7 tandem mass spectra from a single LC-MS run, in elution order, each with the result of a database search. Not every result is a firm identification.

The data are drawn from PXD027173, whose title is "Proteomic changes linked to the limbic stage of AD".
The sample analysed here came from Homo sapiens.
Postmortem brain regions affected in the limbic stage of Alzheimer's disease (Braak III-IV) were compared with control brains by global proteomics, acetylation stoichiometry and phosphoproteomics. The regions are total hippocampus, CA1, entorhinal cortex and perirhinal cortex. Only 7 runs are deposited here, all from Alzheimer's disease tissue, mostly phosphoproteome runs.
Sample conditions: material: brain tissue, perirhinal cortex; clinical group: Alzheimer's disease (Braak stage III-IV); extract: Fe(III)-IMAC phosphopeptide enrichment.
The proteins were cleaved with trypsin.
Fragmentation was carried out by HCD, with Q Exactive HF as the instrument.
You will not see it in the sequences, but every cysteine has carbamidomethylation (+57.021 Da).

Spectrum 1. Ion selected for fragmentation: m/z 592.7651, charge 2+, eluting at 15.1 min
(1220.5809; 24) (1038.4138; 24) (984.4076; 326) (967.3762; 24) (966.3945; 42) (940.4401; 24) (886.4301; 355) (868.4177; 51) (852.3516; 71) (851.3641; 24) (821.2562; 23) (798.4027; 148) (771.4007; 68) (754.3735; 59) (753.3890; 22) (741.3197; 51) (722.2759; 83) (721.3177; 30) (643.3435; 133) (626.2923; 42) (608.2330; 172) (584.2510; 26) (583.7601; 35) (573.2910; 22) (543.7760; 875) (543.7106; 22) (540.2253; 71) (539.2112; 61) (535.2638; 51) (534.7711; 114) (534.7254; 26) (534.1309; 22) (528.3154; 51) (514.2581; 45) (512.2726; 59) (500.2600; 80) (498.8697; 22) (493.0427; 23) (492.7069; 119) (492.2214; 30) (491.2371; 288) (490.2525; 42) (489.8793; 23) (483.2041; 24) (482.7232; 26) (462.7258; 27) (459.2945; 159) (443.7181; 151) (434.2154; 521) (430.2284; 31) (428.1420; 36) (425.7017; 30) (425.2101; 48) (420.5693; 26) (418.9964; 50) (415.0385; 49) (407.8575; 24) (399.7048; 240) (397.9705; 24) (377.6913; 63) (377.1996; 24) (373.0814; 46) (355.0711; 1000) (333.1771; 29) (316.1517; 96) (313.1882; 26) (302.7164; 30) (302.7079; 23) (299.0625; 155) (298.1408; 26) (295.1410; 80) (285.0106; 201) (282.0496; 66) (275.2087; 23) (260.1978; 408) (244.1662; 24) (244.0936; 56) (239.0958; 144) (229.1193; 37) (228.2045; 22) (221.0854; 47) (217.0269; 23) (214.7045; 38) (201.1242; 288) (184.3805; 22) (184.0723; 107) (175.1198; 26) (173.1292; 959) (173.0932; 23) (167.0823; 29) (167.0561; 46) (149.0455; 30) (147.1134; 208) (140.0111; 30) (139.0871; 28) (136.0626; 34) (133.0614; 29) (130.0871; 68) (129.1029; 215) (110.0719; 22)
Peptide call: SLDQDS(+79.97)PSKK, probability 0.99
Elemental formula: C45H78N13O22P | Error: +2.9 ppm | Matched intensity: 46%
Peak identities: 173.13 -> a2, 543.78 -> precursor-H3PO4^2, 886.43 -> y8-H3PO4, 984.41 -> y8, 201.12 -> b2, 129.10 -> y1-H2O, 147.11 -> y1, 459.29 -> y4, 443.72 -> y8-H3PO4^2, 643.34 -> y6-H3PO4, 492.71 -> y8^2, 316.15 -> b3, 500.26 -> y9-H3PO4^2, 852.35 -> y7-NH3, 771.40 -> y7-H3PO4, 130.09 -> y1-NH3, 244.09 -> int. DQ, 528.32 -> y5-H3PO4, 741.32 -> y6, 626.29 -> y5, 966.39 -> y8-H2O, 229.12 -> int. LD, 583.76 -> precursor-H2O^2, 313.19 -> int. PSK, 584.25 -> precursor-NH3^2, 298.14 -> b3-H2O, 967.38 -> y8-NH3, 1038.41 -> b9, 940.44 -> b9-H3PO4, 851.36 -> y7-H2O, 275.21 -> y2

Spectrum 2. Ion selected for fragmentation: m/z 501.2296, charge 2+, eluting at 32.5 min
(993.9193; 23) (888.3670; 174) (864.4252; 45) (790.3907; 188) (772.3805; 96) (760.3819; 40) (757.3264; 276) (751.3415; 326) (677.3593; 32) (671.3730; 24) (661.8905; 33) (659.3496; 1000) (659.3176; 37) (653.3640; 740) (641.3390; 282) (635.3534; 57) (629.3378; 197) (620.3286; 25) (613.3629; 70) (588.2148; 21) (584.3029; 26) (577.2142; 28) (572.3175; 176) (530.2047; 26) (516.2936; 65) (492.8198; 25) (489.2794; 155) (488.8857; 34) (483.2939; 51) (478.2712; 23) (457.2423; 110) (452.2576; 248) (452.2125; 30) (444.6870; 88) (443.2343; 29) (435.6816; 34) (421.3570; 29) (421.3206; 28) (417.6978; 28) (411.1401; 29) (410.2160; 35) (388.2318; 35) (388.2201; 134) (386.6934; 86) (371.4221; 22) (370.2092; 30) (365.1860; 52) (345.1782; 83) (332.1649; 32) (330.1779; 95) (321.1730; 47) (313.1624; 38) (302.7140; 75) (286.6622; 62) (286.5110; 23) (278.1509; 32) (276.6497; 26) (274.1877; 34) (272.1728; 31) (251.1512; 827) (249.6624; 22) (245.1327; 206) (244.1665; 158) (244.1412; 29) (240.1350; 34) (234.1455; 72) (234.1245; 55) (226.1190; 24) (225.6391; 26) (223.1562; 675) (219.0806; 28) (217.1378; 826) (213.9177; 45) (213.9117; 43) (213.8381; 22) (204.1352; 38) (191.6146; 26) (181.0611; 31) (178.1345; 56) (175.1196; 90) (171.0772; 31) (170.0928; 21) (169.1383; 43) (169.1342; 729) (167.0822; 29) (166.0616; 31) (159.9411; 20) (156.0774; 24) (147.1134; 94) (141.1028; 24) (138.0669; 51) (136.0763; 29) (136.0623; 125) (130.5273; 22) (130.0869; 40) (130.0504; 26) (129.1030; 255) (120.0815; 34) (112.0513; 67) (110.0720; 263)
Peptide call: IMST(+79.97)TNVR, probability 0.99
Elemental formula: C37H69N12O16PS | Error: +3.4 ppm | Matched intensity: 31%
Peak identities: 659.35 -> y6-H3PO4, 217.14 -> a2, 757.33 -> y6, 245.13 -> b2, 790.39 -> y7-H3PO4, 572.32 -> y5-H3PO4, 888.37 -> y7, 489.28 -> y4, 330.18 -> y6-H3PO4^2, 175.12 -> y1, 444.69 -> y7^2, 286.66 -> y5-H3PO4^2, 388.23 -> y3, 435.68 -> y7-H2O^2, 274.19 -> y2, 332.16 -> b3

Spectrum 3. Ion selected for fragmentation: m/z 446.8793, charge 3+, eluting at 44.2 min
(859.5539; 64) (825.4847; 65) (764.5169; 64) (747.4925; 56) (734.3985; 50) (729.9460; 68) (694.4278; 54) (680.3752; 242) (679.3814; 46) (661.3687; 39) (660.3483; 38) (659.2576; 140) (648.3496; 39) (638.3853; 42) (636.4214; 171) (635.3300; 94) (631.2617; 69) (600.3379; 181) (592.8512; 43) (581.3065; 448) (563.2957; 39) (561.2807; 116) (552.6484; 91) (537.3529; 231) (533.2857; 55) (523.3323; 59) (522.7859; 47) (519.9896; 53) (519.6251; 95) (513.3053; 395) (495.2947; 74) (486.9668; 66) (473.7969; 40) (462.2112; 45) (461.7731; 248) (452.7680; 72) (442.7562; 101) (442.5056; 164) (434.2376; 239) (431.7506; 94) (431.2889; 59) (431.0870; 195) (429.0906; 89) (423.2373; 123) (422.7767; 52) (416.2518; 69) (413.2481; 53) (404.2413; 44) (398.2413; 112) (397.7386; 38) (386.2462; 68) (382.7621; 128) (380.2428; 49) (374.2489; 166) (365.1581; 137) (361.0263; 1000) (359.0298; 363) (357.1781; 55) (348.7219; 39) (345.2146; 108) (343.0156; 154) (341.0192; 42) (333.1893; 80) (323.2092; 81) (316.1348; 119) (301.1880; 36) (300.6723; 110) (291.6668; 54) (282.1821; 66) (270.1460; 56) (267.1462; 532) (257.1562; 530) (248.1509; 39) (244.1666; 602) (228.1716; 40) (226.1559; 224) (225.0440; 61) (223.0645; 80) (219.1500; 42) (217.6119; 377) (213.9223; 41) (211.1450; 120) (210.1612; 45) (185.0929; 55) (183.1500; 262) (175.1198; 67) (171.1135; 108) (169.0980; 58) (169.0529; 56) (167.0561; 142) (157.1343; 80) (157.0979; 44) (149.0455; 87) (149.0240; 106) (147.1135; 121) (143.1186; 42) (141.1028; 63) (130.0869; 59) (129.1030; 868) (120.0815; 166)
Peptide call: HSAS(+79.97)PVVFTSAR, probability 0.50; else HS(+79.97)ASPVVFTSAR, probability 0.40
Peak identities for the first candidate: 581.31 -> y5, 680.38 -> y6, 434.24 -> y4, 120.08 -> F immonium, 659.26 -> b6, 365.16 -> b4-H3PO4, 561.28 -> b6-H3PO4, 223.06 -> b4-H2O^2, 333.19 -> y3, 631.26 -> a6, 175.12 -> y1, 462.21 -> b5-H3PO4, 563.30 -> y5-H2O, 660.35 -> b7-H3PO4

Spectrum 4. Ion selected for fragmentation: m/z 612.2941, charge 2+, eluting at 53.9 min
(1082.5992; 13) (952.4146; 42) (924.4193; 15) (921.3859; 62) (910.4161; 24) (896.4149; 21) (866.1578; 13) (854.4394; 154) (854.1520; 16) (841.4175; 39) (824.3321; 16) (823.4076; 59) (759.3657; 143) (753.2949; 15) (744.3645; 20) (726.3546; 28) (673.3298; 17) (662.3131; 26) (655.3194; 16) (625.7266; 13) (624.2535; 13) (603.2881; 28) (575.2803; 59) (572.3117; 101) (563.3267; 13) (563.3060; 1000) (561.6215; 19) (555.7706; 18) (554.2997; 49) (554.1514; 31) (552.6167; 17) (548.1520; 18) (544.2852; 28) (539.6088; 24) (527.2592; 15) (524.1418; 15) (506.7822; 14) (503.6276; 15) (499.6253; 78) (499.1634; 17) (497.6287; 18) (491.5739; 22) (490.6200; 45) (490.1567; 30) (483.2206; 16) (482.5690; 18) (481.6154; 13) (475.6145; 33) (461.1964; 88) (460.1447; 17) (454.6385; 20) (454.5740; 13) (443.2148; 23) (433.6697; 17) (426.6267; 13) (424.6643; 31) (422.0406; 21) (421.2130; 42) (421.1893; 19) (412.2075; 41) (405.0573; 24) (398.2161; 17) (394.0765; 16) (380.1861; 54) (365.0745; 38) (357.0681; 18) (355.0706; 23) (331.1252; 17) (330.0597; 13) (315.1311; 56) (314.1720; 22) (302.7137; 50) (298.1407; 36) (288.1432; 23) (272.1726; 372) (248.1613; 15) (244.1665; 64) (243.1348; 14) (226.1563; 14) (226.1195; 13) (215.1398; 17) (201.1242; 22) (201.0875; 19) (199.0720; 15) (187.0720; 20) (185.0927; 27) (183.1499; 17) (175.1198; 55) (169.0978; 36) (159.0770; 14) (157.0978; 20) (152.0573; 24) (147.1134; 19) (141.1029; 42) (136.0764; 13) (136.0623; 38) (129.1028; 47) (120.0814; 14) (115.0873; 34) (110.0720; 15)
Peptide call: (+42.01)-ASLEVSRS(+79.97)PR, probability 0.95
Elemental formula: C47H83N16O20P | Error: +2.4 ppm | Matched intensity: 43%
Peak identities: 563.31 -> precursor-H3PO4^2, 272.17 -> y2, 854.44 -> b8-H3PO4, 175.12 -> y1, 952.41 -> b8, 603.29 -> precursor-H2O^2, 910.42 -> y7, 443.21 -> b4, 314.17 -> b3, 201.12 -> int. SL, 201.09 -> b2, 555.77 -> y9^2, 215.14 -> int. LE-CO, 924.42 -> a8, 506.78 -> y9-H3PO4^2, 243.13 -> int. LE

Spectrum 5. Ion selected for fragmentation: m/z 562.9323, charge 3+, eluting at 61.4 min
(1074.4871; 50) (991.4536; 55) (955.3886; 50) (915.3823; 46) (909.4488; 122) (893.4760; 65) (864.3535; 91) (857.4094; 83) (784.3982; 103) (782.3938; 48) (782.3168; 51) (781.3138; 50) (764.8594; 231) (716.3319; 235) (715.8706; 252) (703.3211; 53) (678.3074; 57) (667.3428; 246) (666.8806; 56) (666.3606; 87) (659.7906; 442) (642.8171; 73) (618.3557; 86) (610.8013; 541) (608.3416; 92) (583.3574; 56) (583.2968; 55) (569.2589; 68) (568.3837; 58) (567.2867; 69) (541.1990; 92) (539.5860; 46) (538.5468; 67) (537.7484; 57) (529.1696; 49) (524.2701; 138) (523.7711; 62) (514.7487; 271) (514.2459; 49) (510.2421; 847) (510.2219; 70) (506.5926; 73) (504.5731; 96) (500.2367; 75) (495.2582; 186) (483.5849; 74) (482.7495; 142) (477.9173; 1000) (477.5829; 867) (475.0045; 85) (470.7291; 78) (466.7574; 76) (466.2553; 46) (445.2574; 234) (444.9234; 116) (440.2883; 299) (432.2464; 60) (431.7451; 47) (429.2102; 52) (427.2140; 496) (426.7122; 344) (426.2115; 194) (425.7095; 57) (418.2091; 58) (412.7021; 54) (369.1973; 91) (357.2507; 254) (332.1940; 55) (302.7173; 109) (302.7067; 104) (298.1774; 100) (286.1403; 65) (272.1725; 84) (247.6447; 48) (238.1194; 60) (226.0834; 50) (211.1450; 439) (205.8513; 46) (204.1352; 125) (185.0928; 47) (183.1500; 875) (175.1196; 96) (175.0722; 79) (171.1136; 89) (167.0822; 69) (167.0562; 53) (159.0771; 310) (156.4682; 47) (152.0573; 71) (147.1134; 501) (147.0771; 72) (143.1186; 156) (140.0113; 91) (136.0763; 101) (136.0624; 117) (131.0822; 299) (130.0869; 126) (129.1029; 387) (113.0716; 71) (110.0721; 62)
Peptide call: ASPLSSDS(+79.97)PVKT(+79.97)PIK, probability 0.98
Elemental formula: C67H117N17O29P2 | Error: +4.3 ppm | Matched intensity: 36%
Peak identities: 510.24 -> y13^3, 610.80 -> y11-H3PO4^2, 147.11 -> y1, 659.79 -> y11^2, 129.10 -> y1-H2O, 159.08 -> b2, 440.29 -> y4-H3PO4, 131.08 -> a2, 357.25 -> y3, 715.87 -> y13-H3PO4^2, 667.34 -> y12-H3PO4^2, 716.33 -> y12^2, 764.86 -> y13^2, 130.09 -> y1-NH3, 298.18 -> int. SPL, 666.36 -> y5, 500.24 -> int. PLSSD, 567.29 -> y10-H3PO4^2, 523.77 -> y9-H3PO4^2, 238.12 -> b3-H2O, 568.38 -> y5-H3PO4, 431.75 -> y7^2, 466.26 -> y8-H3PO4^2

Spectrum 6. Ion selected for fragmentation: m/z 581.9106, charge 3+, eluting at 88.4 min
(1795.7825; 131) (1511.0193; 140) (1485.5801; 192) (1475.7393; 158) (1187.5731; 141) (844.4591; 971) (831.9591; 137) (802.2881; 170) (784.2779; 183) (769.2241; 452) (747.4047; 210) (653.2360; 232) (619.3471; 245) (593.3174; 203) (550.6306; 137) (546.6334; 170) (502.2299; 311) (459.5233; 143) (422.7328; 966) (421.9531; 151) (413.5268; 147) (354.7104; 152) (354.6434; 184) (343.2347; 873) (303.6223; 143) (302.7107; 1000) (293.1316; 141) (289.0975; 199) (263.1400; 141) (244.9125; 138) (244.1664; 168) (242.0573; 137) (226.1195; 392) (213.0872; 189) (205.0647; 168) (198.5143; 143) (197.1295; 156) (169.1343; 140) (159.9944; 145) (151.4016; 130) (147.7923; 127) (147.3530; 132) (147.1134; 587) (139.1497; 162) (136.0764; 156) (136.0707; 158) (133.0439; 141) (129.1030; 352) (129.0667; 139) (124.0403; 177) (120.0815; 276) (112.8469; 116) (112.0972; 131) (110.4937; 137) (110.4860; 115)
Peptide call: GACST(+79.97)PDMPQFEPVK, probability 0.70; else GACS(+79.97)TPDMPQFEPVK, probability 0.30
Peak identities for the first candidate: 844.46 -> y7, 422.73 -> y7^2, 343.23 -> y3, 147.11 -> y1, 769.22 -> b7, 129.10 -> y1-H2O, 502.23 -> int. PQFE, 120.08 -> F immonium, 619.35 -> y5, 747.40 -> y6, 289.10 -> b3, 802.29 -> b8-H3PO4, 133.04 -> C(cam) immonium, 1187.57 -> y10, 129.07 -> b2

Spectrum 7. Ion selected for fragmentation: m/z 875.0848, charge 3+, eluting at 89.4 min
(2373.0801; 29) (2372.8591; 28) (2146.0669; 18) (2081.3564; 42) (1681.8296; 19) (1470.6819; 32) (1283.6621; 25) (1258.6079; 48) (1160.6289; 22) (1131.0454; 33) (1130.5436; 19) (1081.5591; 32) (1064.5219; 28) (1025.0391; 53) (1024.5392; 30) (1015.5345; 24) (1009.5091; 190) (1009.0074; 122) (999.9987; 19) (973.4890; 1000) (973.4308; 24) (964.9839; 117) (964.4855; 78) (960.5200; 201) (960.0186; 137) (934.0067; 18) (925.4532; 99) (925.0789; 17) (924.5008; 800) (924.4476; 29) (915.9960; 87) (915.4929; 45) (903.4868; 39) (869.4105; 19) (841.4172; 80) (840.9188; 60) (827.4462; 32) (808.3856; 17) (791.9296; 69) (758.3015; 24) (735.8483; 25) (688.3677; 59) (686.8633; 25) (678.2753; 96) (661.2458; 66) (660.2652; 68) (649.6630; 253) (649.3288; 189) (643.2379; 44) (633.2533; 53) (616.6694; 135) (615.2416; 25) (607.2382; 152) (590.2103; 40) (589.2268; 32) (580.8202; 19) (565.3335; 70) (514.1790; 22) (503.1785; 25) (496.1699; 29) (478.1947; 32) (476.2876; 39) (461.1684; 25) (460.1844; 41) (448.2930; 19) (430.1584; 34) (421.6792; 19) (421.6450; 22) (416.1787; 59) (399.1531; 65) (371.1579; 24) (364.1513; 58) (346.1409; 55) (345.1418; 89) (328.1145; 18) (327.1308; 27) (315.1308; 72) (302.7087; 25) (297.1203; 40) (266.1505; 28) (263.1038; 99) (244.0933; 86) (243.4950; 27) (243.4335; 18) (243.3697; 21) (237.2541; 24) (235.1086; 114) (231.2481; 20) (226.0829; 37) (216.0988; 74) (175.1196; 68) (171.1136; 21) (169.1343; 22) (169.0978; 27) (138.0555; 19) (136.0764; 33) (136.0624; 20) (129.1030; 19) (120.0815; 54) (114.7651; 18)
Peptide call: DFTNEAPPAPLPDASASPLS(+79.97)PHRR, probability 0.70; else DFTNEAPPAPLPDASAS(+79.97)PLSPHRR, probability 0.15
Peak identities for the first candidate: 973.49 -> y18^2, 924.50 -> y18-H3PO4^2, 960.52 -> y19-H3PO4^2 isotope, 1009.51 -> y19^2 isotope, 607.24 -> b5, 960.02 -> y19-H3PO4^2, 1009.01 -> y19^2, 964.98 -> y18-NH3^2, 235.11 -> a2, 263.10 -> b2, 678.28 -> b6, 345.14 -> int. TNE, 244.09 -> int. NE, 841.42 -> y15^2 isotope, 964.49 -> y18-H2O^2, 216.10 -> int. TN, 315.13 -> int. NEA, 565.33 -> y4, 791.93 -> y15-H3PO4^2, 175.12 -> y1, 660.27 -> b6-H2O, 661.25 -> b6-NH3, 840.92 -> y15^2, 416.18 -> int. TNEA, 364.15 -> b3, 346.14 -> b3-H2O, 120.08 -> F immonium, 1025.04 -> y20-H3PO4^2 isotope, 1258.61 -> y11, 460.18 -> b4-H2O, 590.21 -> b5-NH3, 297.12 -> int. NEA-H2O, 476.29 -> int. PPAPL, 226.08 -> int. NE-H2O, 1131.05 -> y21^2 isotope, 478.19 -> b4, 589.23 -> b5-H2O, 827.45 -> y16-H3PO4^2, 1470.68 -> y13, 1081.56 -> y21-H3PO4^2, 1024.54 -> y20-H3PO4^2, 266.15 -> int. APP, 1064.52 -> y20-H2O^2, 169.10 -> int. AP, 327.13 -> int. TNE-H2O, 461.17 -> b4-NH3, 735.85 -> y13^2, 686.86 -> y13-H3PO4^2, 371.16 -> int. PDAS, 758.30 -> b7-NH3, 1160.63 -> y11-H3PO4, 869.41 -> precursor-NH3^3, 1130.54 -> y21^2, 580.82 -> y11-H3PO4^2, 1000.00 -> y19-H2O^2, 2146.07 -> y20